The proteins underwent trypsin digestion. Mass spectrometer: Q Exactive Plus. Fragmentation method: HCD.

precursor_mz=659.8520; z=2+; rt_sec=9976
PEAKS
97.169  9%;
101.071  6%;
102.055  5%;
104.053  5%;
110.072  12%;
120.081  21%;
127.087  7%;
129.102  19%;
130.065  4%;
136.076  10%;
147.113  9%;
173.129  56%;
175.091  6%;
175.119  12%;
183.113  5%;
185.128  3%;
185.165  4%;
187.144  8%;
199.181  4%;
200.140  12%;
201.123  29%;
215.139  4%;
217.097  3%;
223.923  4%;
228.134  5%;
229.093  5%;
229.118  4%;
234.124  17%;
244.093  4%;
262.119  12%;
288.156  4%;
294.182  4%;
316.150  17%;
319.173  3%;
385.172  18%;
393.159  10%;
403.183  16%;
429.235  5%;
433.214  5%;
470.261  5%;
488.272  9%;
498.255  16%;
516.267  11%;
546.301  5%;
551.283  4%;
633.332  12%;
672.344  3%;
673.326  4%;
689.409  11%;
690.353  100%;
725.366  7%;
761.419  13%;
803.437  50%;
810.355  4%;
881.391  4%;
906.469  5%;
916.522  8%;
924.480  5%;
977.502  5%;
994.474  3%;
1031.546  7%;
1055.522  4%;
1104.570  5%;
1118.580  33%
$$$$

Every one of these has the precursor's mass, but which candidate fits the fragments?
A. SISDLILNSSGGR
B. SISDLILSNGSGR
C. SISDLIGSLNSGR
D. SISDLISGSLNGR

SISDLIGSLNSGR (C).

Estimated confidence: confident
Peak labels: a2 173.13, y1 175.12, b2-H2O 183.11, int. LN-CO 200.14, b2 201.12, int. LN 228.13, int. DL 229.12, b3 288.16, int. ISD 316.15, y3 319.17, b4-H2O 385.17, b4 403.18, int. ISDL 429.24, y4 433.21, a5 488.27, b5-H2O 498.26, b5 516.27, y5 546.30, y11-NH3^2 551.28, y6 633.33, y7-H2O 672.34, y7-NH3 673.33, y7 690.35, y8 803.44, y9 916.52, y10 1031.55, y11 1118.58
Probable second peptide in the scan: NFMYPIFQEK/2 at m/z 658.82, with y1 147.11, b2 262.12, b3 393.16, y6 761.42, y7 924.48, y8 1055.52